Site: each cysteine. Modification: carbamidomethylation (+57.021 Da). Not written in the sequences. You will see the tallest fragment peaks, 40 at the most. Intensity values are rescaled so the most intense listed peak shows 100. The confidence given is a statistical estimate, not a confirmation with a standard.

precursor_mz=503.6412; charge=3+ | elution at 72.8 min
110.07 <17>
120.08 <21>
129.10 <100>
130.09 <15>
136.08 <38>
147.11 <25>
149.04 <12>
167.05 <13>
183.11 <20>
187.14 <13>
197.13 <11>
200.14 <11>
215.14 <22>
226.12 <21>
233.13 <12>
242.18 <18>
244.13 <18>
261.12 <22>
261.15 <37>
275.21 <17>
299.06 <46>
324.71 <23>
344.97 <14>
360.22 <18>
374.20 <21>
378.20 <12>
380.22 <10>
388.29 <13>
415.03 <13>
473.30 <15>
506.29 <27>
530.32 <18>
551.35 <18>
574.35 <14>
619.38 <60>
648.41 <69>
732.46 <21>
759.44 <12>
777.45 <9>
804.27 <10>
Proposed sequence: KTLYILEPYLKK (prob. 0.99)
Modifications: none
Molecular formula: C74H121N15O18
Monoisotopic mass: 1507.9014 Da
Explained intensity: 54%
Bond coverage: 8 of 11
Protein match: Bacteriocin-associated integral membrane protein (BATR1942_20270, A0ABM5M486)
Measured neutral mass: 1507.902 Da
Residues the ladder does not order: K1-Y4
Interpreted peaks:
110.07 <17> "?"
120.08 <21> "?"
129.10 <100> "y1-H2O"
130.09 <15> "y1-NH3"
136.08 <38> "imm(Y)"
147.11 <25> "y1"
149.04 <12> "?"
167.05 <13> "?"
183.11 <20> "?"
187.14 <13> "?"
197.13 <11> "?"
200.14 <11> "?"
215.14 <22> "?"
226.12 <21> "?"
233.13 <12> "?"
242.18 <18> "?"
244.13 <18> "?"
261.12 <22> "?"
261.15 <37> "?"
275.21 <17> "y2"
299.06 <46> "?"
324.71 <23> "y5^2"
344.97 <14> "?"
360.22 <18> "?"
374.20 <21> "int. PYL"
378.20 <12> "int. TLY"
380.22 <10> "y6-H2O^2"
388.29 <13> "y3"
415.03 <13> "?"
473.30 <15> "?"
506.29 <27> "b4"
530.32 <18> "?"
551.35 <18> "y4"
574.35 <14> "?"
619.38 <60> "b5"
648.41 <69> "y5"
732.46 <21> "b6"
759.44 <12> "y6-H2O"
777.45 <9> "y6"
804.27 <10> "?"

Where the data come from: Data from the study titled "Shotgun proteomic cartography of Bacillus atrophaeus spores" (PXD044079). Sample source (organism): Bacillus atrophaeus ATCC 9372. enzyme=trypsin. The peptides were measured on Q Exactive HF.